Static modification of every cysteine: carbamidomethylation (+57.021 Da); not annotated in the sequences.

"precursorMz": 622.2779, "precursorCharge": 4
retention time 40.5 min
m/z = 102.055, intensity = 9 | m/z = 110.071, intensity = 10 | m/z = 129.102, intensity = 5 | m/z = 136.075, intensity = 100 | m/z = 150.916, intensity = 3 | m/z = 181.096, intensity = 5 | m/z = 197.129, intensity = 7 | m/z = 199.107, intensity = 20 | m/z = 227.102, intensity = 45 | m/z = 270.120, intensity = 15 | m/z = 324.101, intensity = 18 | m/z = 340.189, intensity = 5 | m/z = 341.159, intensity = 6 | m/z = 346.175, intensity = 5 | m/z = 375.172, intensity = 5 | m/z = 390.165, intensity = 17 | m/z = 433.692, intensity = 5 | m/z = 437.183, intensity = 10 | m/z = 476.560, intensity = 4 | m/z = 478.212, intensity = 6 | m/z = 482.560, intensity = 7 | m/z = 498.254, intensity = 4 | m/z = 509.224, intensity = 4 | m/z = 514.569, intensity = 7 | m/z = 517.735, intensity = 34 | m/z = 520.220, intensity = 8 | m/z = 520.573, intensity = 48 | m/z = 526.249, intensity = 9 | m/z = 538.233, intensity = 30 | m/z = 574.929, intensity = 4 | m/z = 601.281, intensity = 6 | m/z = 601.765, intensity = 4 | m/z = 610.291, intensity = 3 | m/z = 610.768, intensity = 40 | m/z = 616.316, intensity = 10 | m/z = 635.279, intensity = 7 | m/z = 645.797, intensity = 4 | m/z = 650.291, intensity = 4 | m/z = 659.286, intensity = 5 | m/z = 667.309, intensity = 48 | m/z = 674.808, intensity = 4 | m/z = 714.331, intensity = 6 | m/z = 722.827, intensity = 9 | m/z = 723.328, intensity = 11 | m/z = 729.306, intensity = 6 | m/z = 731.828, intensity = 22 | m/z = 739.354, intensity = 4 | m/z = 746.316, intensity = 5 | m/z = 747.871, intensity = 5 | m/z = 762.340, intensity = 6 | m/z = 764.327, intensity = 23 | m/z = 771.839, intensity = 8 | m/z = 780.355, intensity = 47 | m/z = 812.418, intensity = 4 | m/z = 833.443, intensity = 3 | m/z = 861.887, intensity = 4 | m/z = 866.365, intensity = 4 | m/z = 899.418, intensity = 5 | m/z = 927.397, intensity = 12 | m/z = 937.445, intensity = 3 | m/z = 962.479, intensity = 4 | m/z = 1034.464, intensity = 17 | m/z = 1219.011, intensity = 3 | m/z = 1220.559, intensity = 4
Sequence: YCLTPEYPELGEPAHNHHAHN (confidence 0.99)
Chemical formula: C109H152N32O34S | Monoisotopic mass: 2485.0869 Da | Mass error: -1.8 ppm | Share of listed intensity explained: 85% | Backbone bonds with an ion: 15 of 20 | Species: Homo sapiens | Neutral mass: 2485.082 Da | Residues whose order the peaks leave open: Y1-C2, G11-E12, P13-A14, N16-H17, H20-N21
Fragment assignments:
  102.055 immonium E
  110.071 immonium H
  136.075 immonium Y
  181.096 int. TP-H2O
  199.107 int. TP
  227.102 int. PE
  270.120 y2
  324.101 b2
  340.189 int. PEL
  341.159 y3
  375.172 int. CLT
  390.165 int. PEY
  433.692 y7^2
  437.183 b3
  478.212 y4
  509.224 y9-NH3^2
  517.735 y9^2
  520.220 b4-H2O
  520.573 y14^3
  526.249 int. PELGE
  538.233 b4
  574.929 y15^3
  601.765 y11-H2O^2
  610.768 y11^2
  635.279 b5
  650.291 y17^3
  667.309 y12^2
  722.827 y13-H2O^2
  723.328 y13-H2O^2+i
  729.306 y6
  731.828 y13^2
  746.316 b6-H2O
  764.327 b6
  771.839 y14-NH3^2
  780.355 y14^2
  861.887 y15^2
  866.365 y7
  927.397 b7
  1034.464 y9

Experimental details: The sample was obtained from Homo sapiens. Fragment ions were generated by HCD.